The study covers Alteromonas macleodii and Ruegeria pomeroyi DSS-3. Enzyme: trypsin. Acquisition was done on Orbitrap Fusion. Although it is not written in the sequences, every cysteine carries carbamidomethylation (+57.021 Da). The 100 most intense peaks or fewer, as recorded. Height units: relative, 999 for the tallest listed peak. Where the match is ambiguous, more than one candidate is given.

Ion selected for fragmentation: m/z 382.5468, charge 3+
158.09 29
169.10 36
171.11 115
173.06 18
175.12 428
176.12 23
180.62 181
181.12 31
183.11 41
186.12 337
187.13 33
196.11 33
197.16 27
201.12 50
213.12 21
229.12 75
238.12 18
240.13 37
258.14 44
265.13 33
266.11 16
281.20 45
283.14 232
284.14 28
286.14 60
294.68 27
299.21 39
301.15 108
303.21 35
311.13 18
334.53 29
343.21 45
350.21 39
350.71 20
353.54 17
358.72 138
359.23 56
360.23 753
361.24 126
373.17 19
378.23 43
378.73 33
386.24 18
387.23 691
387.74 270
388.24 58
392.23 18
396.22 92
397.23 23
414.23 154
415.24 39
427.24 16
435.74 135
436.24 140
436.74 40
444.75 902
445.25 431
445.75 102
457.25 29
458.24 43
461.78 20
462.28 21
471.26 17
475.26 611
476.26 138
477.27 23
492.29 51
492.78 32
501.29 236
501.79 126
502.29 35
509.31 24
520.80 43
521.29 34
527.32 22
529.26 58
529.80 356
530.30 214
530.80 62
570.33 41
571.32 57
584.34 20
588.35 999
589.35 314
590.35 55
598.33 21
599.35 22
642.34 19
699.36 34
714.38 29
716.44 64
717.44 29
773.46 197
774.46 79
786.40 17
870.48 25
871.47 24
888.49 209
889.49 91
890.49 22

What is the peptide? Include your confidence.
SGLDGKLDGKR
Chance of being right: 99%

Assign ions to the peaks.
[(158.09, "y1-NH3"), (171.11, "int GL"), (173.06, "int DG"), (175.12, "y1"), (176.12, "y1 13C"), (180.62, "y3^2"), (181.12, "y3^2 13C"), (186.12, "int GK"), (187.13, "int GK 13C"), (201.12, "int LD-CO"), (229.12, "int LD"), (240.13, "b3-H2O"), (258.14, "b3"), (286.14, "int GLD"), (294.68, "y5^2"), (299.21, "int GKL"), (301.15, "int DGK"), (303.21, "y2"), (334.53, "y9^3"), (343.21, "y3-NH3"), (350.21, "y6-NH3^2"), (350.71, "y6-NH3^2 13C"), (353.54, "y10^3"), (358.72, "y6^2"), (359.23, "y6^2 13C"), (360.23, "y3"), (361.24, "y3 13C"), (373.17, "b4"), (378.23, "y7-H2O^2"), (378.73, "y7-H2O^2 13C"), (387.23, "y7^2"), (387.74, "y7^2 13C"), (388.24, "y7^2 13C2"), (414.23, "int LDGK"), (415.24, "int LDGK 13C"), (435.74, "y8-H2O^2"), (436.24, "y8-NH3^2"), (436.74, "y8-NH3^2 13C"), (444.75, "y8^2"), (445.25, "y8^2 13C"), (445.75, "y8^2 13C2"), (457.25, "y4-H2O"), (458.24, "y4-NH3"), (475.26, "y4"), (476.26, "y4 13C"), (477.27, "y4 13C2"), (492.29, "y9-H2O^2"), (492.78, "y9-H2O^2 13C"), (501.29, "y9^2"), (501.79, "y9^2 13C"), (502.29, "y9^2 13C2"), (520.80, "y10-H2O^2"), (521.29, "y10-H2O^2 13C"), (529.80, "y10^2"), (530.30, "y10^2 13C"), (530.80, "y10^2 13C2"), (570.33, "y5-H2O"), (571.32, "y5-NH3"), (588.35, "y5"), (589.35, "y5 13C"), (590.35, "y5 13C2"), (716.44, "y6"), (717.44, "y6 13C"), (773.46, "y7"), (774.46, "y7 13C"), (786.40, "b8"), (870.48, "y8-H2O"), (871.47, "y8-NH3"), (888.49, "y8"), (889.49, "y8 13C"), (890.49, "y8 13C2")]